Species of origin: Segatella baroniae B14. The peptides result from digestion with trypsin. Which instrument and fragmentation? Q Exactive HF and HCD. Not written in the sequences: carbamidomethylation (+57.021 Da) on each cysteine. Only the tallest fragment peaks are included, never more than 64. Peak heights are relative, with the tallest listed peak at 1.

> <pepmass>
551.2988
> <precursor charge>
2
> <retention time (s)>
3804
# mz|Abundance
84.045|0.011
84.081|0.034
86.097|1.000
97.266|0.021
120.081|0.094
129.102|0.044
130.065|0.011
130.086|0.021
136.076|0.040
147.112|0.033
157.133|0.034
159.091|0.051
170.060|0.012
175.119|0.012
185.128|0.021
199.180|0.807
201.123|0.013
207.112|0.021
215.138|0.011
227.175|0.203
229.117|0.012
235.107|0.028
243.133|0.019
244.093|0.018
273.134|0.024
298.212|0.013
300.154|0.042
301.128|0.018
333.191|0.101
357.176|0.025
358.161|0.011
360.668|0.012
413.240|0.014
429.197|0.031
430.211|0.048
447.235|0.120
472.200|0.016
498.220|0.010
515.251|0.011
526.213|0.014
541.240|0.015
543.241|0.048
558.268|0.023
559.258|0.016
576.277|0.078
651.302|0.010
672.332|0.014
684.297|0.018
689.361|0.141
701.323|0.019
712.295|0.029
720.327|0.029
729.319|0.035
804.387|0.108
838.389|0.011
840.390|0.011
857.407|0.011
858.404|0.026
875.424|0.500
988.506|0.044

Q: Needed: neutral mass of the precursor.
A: 1100.583 Da, which is the difference m/z − 1.00728 multiplied by 2.

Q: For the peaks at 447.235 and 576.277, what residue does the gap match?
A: The two peaks differ by 129.042; this matches glutamate (E), residue mass 129.043.

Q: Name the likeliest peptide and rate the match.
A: LIADIENWK
Match confidence: confident, 99%

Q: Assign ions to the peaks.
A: 84.045 is immonium E-H2O, 84.081 is immonium K-NH3, 86.097 is immonium L/I, 129.102 is y(1)-H2O, 130.086 is y(1)-NH3, 147.112 is y(1), 157.133 is internal IA-CO, 159.091 is immonium W, 185.128 is internal IA, 199.180 is a(2), 201.123 is internal DI-CO, 215.138 is internal IE-CO, 227.175 is b(2), 229.117 is internal DI, 243.133 is internal IE, 244.093 is internal EN, 273.134 is internal NW-CO, 298.212 is b(3), 300.154 is internal IAD, 301.128 is internal NW, 333.191 is y(2), 357.176 is internal IEN, 358.161 is internal DIE, 413.240 is b(4), 429.197 is internal ADIE, 430.211 is y(3)-NH3, 447.235 is y(3), 472.200 is internal DIEN, 558.268 is y(4)-H2O, 576.277 is y(4), 672.332 is y(5)-NH3, 689.361 is y(5), 804.387 is y(6), 857.407 is y(7)-H2O, 858.404 is y(7)-NH3, 875.424 is y(7), 988.506 is y(8)

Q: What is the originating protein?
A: Carbohydrate binding family 6 (PBR_1309, D8DWQ3), residues 683 to 691.

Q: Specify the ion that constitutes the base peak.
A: m/z 86.097 represents immonium L/I, namely the immonium ion of leucine or isoleucine.

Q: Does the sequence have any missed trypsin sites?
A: Missed sites: 0.

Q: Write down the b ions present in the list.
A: b2, b3 and b4.